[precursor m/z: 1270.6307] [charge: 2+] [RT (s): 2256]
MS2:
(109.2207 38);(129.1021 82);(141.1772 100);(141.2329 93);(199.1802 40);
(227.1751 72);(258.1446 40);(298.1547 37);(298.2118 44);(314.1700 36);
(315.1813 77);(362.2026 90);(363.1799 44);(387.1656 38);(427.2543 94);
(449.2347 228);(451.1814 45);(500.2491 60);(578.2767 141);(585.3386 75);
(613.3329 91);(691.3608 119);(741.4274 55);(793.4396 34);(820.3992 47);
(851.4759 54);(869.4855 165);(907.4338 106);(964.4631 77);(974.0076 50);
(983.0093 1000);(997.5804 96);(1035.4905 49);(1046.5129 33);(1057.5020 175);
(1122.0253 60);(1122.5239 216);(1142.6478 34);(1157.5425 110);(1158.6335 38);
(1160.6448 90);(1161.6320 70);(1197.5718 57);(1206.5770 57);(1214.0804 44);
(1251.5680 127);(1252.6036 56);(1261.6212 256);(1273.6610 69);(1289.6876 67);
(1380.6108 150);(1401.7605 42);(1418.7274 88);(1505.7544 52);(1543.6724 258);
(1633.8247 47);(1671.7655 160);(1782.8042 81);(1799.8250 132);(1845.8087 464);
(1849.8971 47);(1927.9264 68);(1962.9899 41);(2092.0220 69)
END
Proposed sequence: ILAEWKQKYEESQSELESSQK (confidence 0.99)
PTMs: none
Chemical formula: C111H174N28O40
Theoretical neutral mass: 2539.2442 Da
Precursor error: +1.0 ppm
Observed mass: 2539.247 Da
Peak annotations: 129.1021 is y1-18 | 199.1802 is a2 | 227.1751 is b2 | 258.1446 is y2-17 | 298.2118 is b3 | 314.1700 is internal-LAE | 315.1813 is internal-WK | 362.2026 is y3 | 387.1656 is internal-AEW | 427.2543 is b4 | 449.2347 is y4 | 500.2491 is internal-LAEW | 578.2767 is y5 | 585.3386 is a5 | 613.3329 is b5 | 691.3608 is y6 | 741.4274 is b6 | 820.3992 is y7 | 851.4759 is b7-18 | 869.4855 is b7 | 907.4338 is y8 | 964.4631 is y16^2 | 997.5804 is b8 | 1035.4905 is y9 | 1046.5129 is b17^2 | 1057.5020 is y17^2 | 1122.0253 is y18^2 | 1122.5239 is y10 | 1157.5425 is y19^2 | 1160.6448 is b9 | 1197.5718 is b20^2 | 1214.0804 is y20^2 | 1251.5680 is y11 | 1261.6212 is precursor-18^2 | 1289.6876 is b10 | 1380.6108 is y12 | 1418.7274 is b11 | 1505.7544 is b12 | 1543.6724 is y13 | 1633.8247 is b13 | 1671.7655 is y14 | 1782.8042 is y15-17 | 1799.8250 is y15 | 1849.8971 is b15 | 1927.9264 is y16 | 1962.9899 is b16 | 2092.0220 is b17

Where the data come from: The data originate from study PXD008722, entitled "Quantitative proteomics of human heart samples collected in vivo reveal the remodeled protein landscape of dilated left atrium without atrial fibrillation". Taxon: Homo sapiens. Experimental condition: material: right atrium biopsy; clinical group: mitral valve regurgitation; fraction: 9. The protease here was trypsin. The fragmentation method was HCD, and the measurements were made on Q Exactive.